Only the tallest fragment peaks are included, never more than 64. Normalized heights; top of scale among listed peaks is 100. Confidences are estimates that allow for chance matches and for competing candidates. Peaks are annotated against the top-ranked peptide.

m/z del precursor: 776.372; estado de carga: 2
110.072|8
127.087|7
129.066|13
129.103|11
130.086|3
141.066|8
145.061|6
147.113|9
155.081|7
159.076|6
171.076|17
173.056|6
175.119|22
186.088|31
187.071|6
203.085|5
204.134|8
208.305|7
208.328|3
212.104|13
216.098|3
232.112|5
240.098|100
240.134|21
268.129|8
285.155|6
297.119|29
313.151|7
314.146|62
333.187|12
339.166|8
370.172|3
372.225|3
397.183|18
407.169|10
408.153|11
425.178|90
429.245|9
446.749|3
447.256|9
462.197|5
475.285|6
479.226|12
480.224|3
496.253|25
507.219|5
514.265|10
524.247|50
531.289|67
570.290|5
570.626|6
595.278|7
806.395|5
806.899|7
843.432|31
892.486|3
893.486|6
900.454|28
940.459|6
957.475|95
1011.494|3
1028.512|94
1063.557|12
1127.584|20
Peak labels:
127.087 internal GP-CO
129.066 internal AG
141.066 internal TG-H2O
155.081 internal GP
159.076 internal TG
175.119 y(1)
186.088 internal QG
212.104 a(2)
216.098 internal SQ
240.098 b(2)
285.155 internal GQV
297.119 b(3)
313.151 internal PSQ
314.146 internal QGQ
333.187 y(3)
370.172 internal GPSQ
397.183 a(4)
407.169 b(4)-H2O
408.153 b(4)-NH3
425.178 b(4)
496.253 a(5)
507.219 b(5)-NH3
514.265 y(5)-NH3
524.247 b(5)
531.289 y(5)
595.278 b(6)
843.432 y(8)
900.454 y(9)
957.475 y(10)
1011.494 y(11)-NH3
1028.512 y(11)
1127.584 y(12)
Likeliest peptide: [-17.0265]-QQGQVAGGPSQPTGTR (very strong)
Formula: C63H102N22O24 | Monoisotopic mass: 1550.7437 Da | Intensity explained: 79% | Cleavages seen: 10 of 15 | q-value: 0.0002 | Neutral mass: 1550.729 Da

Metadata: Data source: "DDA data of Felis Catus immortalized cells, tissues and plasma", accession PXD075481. This sample is of Felis catus origin. Sample conditions: material: brain tissue; health: healthy. enzyme=trypsin. Acquired on Q Exactive HF with HCD.